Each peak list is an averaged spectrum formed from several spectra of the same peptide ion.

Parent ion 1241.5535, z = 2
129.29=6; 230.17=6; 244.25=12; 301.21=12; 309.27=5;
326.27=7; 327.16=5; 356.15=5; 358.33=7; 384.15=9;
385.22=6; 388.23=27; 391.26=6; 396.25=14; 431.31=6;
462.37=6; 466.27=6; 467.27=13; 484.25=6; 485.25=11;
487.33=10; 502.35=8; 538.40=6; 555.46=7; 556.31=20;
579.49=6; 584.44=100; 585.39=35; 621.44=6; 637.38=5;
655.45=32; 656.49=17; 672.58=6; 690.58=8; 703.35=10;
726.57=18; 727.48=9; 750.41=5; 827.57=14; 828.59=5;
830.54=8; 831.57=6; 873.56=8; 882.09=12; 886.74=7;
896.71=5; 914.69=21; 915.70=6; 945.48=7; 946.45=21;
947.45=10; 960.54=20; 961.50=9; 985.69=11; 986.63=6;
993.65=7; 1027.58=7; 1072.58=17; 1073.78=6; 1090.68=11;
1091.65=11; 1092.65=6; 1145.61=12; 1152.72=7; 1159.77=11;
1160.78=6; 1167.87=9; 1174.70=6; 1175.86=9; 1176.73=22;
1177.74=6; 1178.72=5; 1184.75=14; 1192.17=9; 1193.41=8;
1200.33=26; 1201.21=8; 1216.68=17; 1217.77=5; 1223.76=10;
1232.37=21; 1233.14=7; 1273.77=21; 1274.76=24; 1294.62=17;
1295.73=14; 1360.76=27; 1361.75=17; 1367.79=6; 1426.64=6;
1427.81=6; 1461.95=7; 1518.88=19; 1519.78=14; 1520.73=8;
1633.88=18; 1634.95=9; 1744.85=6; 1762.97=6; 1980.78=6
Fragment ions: y2 +PK at 244.25, y3 +G at 301.21, y4 +S at 388.23, y5 +V at 487.33, y6 +P at 584.44, y7 +A at 655.45, y8 +A at 726.57, y9 +T at 827.57, y10 +S at 914.69, y11 +A at 985.69, y12 +S at 1072.58, y13 +S at 1159.77, y14 +G at 1216.68, y15 +G at 1273.77, y16 +S at 1360.76, y17 +T at 1461.95, y18 +G at 1518.88, y19 +N[+0.9840] at 1633.88, y20 +Q[+0.9840] at 1762.97, y20^2 at 882.09, b4 at 431.31, b5 +A at 502.35, y1-H2O at 129.29, y10-H2O at 896.71, y20-H2O at 1744.85, b3-H2O at 326.27, b5-H2O at 484.25, b5-NH3 at 485.25, b6-H2O at 555.46, b6-NH3 at 556.31, b7-NH3 at 703.35, b9-H2O at 946.45, y6 13C at 585.39, y7 13C at 656.49, y8 13C at 727.48, y9 13C at 828.59, y10 13C at 915.70, y11 13C at 986.63, y12 13C at 1073.78, y13 13C at 1160.78, y14 13C at 1217.77, y16 13C at 1361.75, y18 13C at 1519.78, y19 13C at 1634.95
ID: QSQSAAM[+15.9949]Q[+0.9840]N[+0.9840]GTSGGSSASTAAPVSGPK
Reliability: very high
Theoretical neutral mass: 2481.0925 Da
Intensity explained: 56%
Bond coverage: 21 of 26
Order not shown by the fragments: Q1-S4, A6-M7, P26-K27

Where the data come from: Organism: Zea mays. The experiment used HCD for fragmentation. Low-resolution MS/MS; allow 0.5 m/z on fragment masses.